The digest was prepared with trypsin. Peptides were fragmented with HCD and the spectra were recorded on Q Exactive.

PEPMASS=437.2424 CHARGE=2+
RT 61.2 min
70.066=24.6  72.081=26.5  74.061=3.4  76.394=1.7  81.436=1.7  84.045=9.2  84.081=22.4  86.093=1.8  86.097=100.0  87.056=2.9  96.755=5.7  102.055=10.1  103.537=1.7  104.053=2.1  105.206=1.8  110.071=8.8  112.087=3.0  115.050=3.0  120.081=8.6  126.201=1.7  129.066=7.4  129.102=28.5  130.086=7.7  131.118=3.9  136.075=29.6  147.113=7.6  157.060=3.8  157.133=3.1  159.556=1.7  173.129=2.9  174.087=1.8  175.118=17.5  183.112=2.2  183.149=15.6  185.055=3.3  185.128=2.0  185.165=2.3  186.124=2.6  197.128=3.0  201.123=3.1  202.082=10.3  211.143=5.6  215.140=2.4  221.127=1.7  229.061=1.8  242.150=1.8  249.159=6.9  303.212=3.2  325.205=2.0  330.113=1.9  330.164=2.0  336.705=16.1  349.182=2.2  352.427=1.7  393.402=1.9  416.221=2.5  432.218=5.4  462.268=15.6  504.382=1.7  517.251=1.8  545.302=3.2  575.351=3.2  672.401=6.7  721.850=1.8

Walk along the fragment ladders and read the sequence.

For precursor m/z 437.2424 and charge 2+: neutral mass 872.470 Da.

y-ion ladder, read starting at the C-terminus, from H2O plus a proton (19.018):
y1 175.118: +156.100 = R
y3 349.182: +174.064 = perhaps S + S
y4 462.268: +113.086 = L/I
y5 575.351: +113.083 = L/I
y6 672.401: +97.050 = P
The whole peptide (MH+) lies 201.08 above the last y ion, matching possibly N + S (order not shown)

So far the sequence reads {201.08}PLL{174.064}R, with masses in place of the unread parts. L stands for leucine or isoleucine, which have the same mass.

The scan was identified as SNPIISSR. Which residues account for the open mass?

SN weighs 201.075, for the gap of 201.08.
SS weighs 174.064, for the gap of 174.064.
Whole peptide: calculated 872.472 Da, measured 872.470.

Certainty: good, 95%
Ions assigned: {"86.097": "imm. L/I", "70.066": "imm. P", "175.118": "y1", "336.705": "y6²⁺", "462.268": "y4", "183.149": "internal PI-CO", "202.082": "b2", "672.401": "y6", "211.143": "internal PI", "185.055": "b2-NH3", "575.351": "y5", "201.123": "internal IS", "112.087": "imm. R-NH3", "87.056": "imm. N", "173.129": "internal IS-CO", "349.182": "y3", "183.112": "internal IS-H2O", "174.087": "a2"}